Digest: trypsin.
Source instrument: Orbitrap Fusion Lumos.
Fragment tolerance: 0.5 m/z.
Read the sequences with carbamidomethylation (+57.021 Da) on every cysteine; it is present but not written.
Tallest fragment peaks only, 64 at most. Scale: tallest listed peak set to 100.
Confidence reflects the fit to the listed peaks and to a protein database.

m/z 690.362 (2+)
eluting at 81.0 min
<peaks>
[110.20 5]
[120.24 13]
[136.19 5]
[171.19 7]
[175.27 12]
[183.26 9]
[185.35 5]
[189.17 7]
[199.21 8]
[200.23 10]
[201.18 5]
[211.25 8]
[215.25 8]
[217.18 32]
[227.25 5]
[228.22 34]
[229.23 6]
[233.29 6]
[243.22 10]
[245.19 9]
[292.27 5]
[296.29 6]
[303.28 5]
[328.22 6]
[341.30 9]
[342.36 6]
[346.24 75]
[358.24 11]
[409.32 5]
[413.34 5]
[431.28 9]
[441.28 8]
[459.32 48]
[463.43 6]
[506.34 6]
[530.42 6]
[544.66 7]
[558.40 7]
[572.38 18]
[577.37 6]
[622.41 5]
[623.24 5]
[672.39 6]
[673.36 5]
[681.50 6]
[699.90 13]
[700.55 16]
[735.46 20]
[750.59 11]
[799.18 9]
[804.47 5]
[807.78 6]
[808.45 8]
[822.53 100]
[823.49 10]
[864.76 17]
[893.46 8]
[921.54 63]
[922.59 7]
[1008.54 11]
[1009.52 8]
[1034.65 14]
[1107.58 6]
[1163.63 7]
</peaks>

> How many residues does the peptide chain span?
12 residues.

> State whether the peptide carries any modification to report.
None.

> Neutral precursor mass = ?
It comes to 1378.709 Da, via (m/z − 1.00728) × 2.

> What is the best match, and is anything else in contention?
TDELVSYLIGNR (0.99)

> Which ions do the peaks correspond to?
822.53 y7, 346.24 y3 or b3, 921.54 y8 or b8, 459.32 y4 or b4, 217.18 b2, 735.46 y6, 572.38 y5, 1034.65 y9 or b9, 175.27 y1, 823.49 y7 M+1, 431.28 a4, 808.45 b7, 441.28 b4-18, 199.21 b2-18, 558.40 b5, 189.17 a2, 1163.63 y10, 681.50 prec-18(2+), 530.42 a5, 804.47 y7-18, 136.19 imm Y

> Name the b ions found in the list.
b2, b5 and b7.